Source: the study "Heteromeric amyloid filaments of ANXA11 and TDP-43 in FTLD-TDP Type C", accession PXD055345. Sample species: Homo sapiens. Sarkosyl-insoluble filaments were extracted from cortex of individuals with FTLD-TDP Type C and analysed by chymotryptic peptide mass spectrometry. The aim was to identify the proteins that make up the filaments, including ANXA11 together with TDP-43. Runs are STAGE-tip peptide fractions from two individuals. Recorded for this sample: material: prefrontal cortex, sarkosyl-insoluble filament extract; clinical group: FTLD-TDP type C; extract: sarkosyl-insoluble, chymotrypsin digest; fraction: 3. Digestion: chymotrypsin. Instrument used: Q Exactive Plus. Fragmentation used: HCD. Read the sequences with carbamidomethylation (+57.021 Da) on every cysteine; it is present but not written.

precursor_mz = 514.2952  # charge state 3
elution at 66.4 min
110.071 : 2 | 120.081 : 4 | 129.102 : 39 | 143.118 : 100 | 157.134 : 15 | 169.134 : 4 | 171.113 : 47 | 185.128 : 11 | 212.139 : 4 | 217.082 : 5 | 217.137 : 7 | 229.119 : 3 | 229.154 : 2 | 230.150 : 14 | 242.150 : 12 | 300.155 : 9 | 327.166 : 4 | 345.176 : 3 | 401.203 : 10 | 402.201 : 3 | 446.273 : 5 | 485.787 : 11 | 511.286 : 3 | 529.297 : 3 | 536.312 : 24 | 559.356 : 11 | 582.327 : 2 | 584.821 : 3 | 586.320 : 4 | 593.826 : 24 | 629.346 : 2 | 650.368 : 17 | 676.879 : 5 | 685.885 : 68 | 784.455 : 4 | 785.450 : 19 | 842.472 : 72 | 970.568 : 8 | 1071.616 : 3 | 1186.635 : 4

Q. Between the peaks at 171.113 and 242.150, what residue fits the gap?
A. Between the peaks lies a gap of 71.037, matching alanine (A), for which the residue mass is 71.037.

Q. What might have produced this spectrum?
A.
- AVALDTKGPEIRTGL, 0.99

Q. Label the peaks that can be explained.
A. a2 143.118, AL-CO internal 157.134, b2 171.113, AL internal 185.128, TK-H2O internal 212.139, DT internal 217.082, LD internal 229.119, TK internal 230.150, b3 242.150, ALD internal 300.155, DTK-H2O internal 327.166, DTK internal 345.176, ALDT internal 401.203, DTKG internal 402.201, y4 446.273, y9++ 485.787, y10++ 536.312, y5 559.356, y11-H2O++ 584.821, y11++ 593.826, y12++ 650.368, b13++ 676.879, y13++ 685.885, y7 785.450, y8 842.472, y9 970.568, y10 1071.616, y11 1186.635